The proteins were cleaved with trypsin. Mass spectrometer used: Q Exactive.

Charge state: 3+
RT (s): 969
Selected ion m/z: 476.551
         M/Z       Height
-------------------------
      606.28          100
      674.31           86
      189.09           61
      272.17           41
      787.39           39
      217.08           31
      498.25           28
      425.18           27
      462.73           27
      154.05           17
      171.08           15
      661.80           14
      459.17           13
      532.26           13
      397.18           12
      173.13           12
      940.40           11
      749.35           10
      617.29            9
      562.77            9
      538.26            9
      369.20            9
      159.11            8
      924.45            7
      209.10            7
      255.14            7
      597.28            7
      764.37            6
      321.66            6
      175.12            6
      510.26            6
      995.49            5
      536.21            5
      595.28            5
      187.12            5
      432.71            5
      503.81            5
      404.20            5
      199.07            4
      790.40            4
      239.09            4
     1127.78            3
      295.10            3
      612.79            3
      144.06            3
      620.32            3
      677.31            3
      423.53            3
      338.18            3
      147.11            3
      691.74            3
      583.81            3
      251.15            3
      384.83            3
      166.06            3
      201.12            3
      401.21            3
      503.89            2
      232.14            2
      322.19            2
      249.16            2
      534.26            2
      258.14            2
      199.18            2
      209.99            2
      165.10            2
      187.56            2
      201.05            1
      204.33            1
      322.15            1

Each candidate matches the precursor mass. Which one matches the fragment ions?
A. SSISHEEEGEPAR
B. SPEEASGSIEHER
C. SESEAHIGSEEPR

Option C: SESEAHIGSEEPR. Matching b and y ions: 1 for A, 1 for B and 13 for C.

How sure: 0.99
Fragment assignments: y1 (175.12); a2 (189.09); b2-H2O (199.07); int(AH) (209.10); b2 (217.08); int(HI) (251.15); y2-NH3 (255.14); int(IGS) (258.14); y2 (272.17); int(AHI) (322.19); y3 (401.21); int(SEAH) (425.18); y8(2+) (462.73); y9(2+) (498.25); y10(2+) (562.77); y11-H2O(2+) (597.28); y11(2+) (606.28); y5 (617.29); y12-H2O(2+) (661.80); y6 (674.31); y7 (787.39); y8 (924.45); y9 (995.49)